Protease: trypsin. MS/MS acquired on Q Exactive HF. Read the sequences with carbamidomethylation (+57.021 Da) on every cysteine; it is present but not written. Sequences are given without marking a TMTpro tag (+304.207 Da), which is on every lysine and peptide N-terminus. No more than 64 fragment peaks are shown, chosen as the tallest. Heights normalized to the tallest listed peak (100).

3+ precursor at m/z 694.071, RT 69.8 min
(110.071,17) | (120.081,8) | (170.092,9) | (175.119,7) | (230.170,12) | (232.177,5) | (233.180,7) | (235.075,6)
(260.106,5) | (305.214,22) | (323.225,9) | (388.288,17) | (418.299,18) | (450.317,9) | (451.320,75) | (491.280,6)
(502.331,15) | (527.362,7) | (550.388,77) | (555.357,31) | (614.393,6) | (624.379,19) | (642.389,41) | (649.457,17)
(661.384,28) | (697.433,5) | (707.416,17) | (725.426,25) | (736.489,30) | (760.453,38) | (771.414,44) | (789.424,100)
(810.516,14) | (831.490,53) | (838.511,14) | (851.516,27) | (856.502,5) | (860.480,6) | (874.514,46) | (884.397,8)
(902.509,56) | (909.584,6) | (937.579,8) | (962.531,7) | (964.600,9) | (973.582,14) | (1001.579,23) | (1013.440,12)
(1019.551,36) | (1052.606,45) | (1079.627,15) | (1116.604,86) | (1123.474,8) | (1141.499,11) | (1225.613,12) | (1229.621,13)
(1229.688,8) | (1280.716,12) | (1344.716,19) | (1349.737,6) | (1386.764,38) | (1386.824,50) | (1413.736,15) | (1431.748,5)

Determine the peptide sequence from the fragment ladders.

Taking the precursor at m/z 694.071 with its charge of 3+, we get a neutral mass of 2079.191 Da.

Here is the y series, read from the C-terminus and starting from water plus a proton (19.018):
y1 451.320: +432.302 = K(+304.21)
y2 550.388: +99.068 = V
y3 649.457: +99.069 = V
y4 736.489: +87.032 = S
y5 851.516: +115.027 = D
y6 964.600: +113.084 = L/I
y7 1079.627: +115.027 = D
Delta (MH+ - last y): 1000.57 = a gap of unknown composition

b series, N-terminal end first, starting from the mass of a proton (1.007):
b1 418.299: +417.292 = L/I with the terminal +304.21
b2 555.357: +137.058 = H
b3 642.389: +87.032 = S
b4 789.424: +147.035 = M(+15.99)
b5 902.509: +113.085 = L/I
b6 1001.579: +99.070 = V
b7 1116.604: +115.025 = D
b8 1229.688: +113.084 = L/I
b9 1344.716: +115.028 = D
b10 1431.748: +87.032 = S
From the last b ion to the whole peptide (MH+, less water): 630.44 = a gap of unknown composition

matched_peptide = LHSM(+15.99)IVDLDSVVK; calculated_mass = 2079.190 Da. The ladders do not distinguish L from I.

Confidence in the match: very high, 99%
Peak annotations:
m/z 451.320: y1+ +K
m/z 550.388: y2+ +V
m/z 649.457: y3+ +V
m/z 736.489: y4+ +S
m/z 851.516: y5+ +D
m/z 964.600: y6+ +L
m/z 1079.627: y7+ +D
m/z 418.299: b1+ +L
m/z 555.357: b2+ +H
m/z 642.389: b3+ +S
m/z 789.424: b4+ +M(+15.99)
m/z 902.509: b5+ +I
m/z 1001.579: b6+ +V
m/z 1116.604: b7+ +D
m/z 1229.688: b8+ +L
m/z 1344.716: b9+ +D
m/z 1431.748: b10+ +S
m/z 624.379: b3-H2O+
m/z 725.426: b4-CH4SO+
m/z 771.414: b4-H2O+
m/z 838.511: b5-CH4SO+
m/z 937.579: b6-CH4SO+
m/z 1052.606: b7-CH4SO+
m/z 1280.716: b9-CH4SO+
m/z 1413.736: b10-H2O+
m/z 527.362: a2+
m/z 614.393: a3+
m/z 874.514: a5+
m/z 973.582: a6+
m/z 235.075: SM(+15.99) internal
m/z 110.071: imm H
m/z 305.214: cleaved tag